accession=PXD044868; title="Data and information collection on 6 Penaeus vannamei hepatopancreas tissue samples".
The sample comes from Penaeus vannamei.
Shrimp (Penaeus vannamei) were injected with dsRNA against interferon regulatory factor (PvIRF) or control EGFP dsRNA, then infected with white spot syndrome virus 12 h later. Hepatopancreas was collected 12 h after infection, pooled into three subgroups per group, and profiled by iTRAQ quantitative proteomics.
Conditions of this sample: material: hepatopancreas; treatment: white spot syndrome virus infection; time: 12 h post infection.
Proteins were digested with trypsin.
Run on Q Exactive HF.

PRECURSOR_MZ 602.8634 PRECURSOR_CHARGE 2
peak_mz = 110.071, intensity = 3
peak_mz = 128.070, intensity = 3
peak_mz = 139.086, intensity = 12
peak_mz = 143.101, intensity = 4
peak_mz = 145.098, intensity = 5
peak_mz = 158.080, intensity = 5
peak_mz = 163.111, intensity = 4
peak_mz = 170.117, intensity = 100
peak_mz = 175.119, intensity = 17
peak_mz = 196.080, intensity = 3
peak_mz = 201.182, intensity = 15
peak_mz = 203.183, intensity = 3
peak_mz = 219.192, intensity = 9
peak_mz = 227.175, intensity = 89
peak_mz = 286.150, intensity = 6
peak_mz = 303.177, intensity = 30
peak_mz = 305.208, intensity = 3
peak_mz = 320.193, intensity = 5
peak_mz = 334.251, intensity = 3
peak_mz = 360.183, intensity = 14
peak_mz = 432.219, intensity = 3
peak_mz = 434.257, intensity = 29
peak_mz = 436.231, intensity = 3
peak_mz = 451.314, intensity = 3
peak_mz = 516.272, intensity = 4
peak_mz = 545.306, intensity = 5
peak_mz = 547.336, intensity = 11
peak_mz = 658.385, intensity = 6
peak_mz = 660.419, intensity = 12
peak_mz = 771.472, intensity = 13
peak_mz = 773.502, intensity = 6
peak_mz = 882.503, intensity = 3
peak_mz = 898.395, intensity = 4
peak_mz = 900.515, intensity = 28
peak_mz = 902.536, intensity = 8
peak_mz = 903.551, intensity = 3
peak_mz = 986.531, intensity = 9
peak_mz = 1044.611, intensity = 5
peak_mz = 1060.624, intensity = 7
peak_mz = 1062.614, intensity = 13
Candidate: (itraq8)-EIIIEQR - 99%
Modified residues: an iTRAQ 8-plex tag on the N-terminus
Theoretical neutral mass: 1203.7130 Da
Mass error: -0.6 ppm
Share of listed intensity explained: 29%
Backbone bonds with an ion: 6 of 6
Precursor neutral mass: 1203.712 Da
Peak labels: {"y1": 175.119, "y2": 303.177, "y3": 432.219, "y4": 545.306, "y5": 658.385, "y6": 771.472, "b1": 434.257, "b2": 547.336, "b3": 660.419, "b4": 773.502, "b5": 902.536, "y2-NH3": 286.150}